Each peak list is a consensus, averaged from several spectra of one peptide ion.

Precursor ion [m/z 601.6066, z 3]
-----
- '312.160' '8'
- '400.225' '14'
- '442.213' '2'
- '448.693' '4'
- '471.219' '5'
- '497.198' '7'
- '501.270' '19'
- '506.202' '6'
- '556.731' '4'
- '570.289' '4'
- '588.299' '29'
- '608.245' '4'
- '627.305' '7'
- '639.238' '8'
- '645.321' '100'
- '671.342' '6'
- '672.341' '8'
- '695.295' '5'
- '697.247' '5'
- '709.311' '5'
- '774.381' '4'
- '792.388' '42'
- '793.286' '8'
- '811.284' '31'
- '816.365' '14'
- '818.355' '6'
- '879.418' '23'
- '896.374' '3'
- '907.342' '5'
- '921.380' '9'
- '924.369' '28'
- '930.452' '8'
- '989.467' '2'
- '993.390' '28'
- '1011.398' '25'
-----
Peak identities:
y(4): 400.225
y(5) +T: 501.270
y(6) +S: 588.299
y(7) +G: 645.321
y(8) +F: 792.388
y(9) +S: 879.418
b(7): 639.238
b(9) +GD: 811.284
b(10) +L: 924.369
b(11) +S: 1011.398
b(11) 2+: 506.202
b(13) 2+ +FG: 608.245
y(3)-NH3: 312.160
y(6)-H2O: 570.289
y(7)-H2O: 627.305
y(8)-H2O: 774.381
b(10)-NH3: 907.342
b(11)-H2O: 993.390
b(11)-H2O 2+: 497.198
a(10): 896.374
Rank 1: NSDGHGAGDLSFGSTAGPR
Estimated probability: 90%
Could also be: -
Monoisotopic mass: 1801.7980 Da; Intensity explained: 81%; Order not fixed by the main ion series: N1-A7, G8-D9, A16-R19

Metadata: The sample under study is from Zea mays. The experiment used CID for fragmentation.